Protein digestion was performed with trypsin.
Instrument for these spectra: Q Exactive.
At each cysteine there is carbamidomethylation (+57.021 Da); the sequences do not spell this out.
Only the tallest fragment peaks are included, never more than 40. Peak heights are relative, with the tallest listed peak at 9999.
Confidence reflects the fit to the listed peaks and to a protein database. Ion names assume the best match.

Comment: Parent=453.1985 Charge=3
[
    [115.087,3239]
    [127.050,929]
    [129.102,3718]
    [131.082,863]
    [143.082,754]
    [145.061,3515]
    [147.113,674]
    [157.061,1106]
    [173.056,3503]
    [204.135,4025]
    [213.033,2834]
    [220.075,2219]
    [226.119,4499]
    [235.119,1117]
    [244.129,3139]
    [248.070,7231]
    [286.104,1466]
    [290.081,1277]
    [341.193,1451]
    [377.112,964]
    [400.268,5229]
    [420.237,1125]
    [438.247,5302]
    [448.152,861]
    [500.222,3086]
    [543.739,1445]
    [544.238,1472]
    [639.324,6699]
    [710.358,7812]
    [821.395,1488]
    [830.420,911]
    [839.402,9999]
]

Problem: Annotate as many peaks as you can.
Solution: 129.102 -> y1-18 | 145.061 -> a2 | 147.113 -> y1 | 173.056 -> b2 | 204.135 -> y2 | 220.075 -> SC-28 internal | 235.119 -> PH internal | 244.129 -> a3 | 248.070 -> SC internal | 290.081 -> CE internal | 341.193 -> y3 | 377.112 -> SCE internal | 420.237 -> y4-18 | 438.247 -> y4 | 448.152 -> SCEA internal | 500.222 -> y9^2 | 543.739 -> y10^2 | 544.238 -> y10^2 13C | 639.324 -> y6 | 710.358 -> y7 | 821.395 -> y8-18 | 839.402 -> y8

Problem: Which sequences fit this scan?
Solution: DGVSCEASNPHGK
Certainty: near certain, 99%
Other candidates: nothing close